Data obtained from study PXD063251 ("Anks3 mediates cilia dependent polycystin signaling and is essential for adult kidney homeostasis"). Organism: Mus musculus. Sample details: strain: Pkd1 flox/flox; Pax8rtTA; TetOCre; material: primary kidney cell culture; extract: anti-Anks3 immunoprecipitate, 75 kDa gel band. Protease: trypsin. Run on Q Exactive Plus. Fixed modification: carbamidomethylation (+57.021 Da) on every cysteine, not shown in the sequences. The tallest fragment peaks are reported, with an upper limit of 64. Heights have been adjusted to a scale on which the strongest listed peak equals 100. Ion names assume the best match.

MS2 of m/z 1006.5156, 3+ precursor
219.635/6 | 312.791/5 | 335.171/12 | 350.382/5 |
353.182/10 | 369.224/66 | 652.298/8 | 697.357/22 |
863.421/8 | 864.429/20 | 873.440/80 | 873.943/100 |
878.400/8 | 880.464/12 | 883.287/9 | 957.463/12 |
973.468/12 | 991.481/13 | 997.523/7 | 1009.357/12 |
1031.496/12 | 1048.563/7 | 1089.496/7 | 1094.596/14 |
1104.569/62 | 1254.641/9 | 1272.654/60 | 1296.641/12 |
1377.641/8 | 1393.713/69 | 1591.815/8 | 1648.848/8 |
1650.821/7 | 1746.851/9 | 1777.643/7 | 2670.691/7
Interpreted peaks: 369.224 = y3 +PPR; 880.464 = y8; 1094.596 = y10 +TL; 1296.641 = y12 +SD; 1393.713 = y13 +P; 697.357 = y13++; 1591.815 = y15 +PT; 1648.848 = y16 +G; 873.440 = y17++ +P; 878.400 = b9; 991.481 = b10 +L; 1104.569 = b11 +L; 1272.654 = b13 +PA; 863.421 = y8-NH3; 864.429 = y17-H2O++; 973.468 = b10-H2O; 1254.641 = b13-H2O; 353.182 = PGPT internal; 873.943 = y17++ 13C
Leading candidate: LGAPN[Deamidated]GHETLLPAPGPTPSDTLSSSHLPPR - favoured, 70%; or other - outside chance, 30%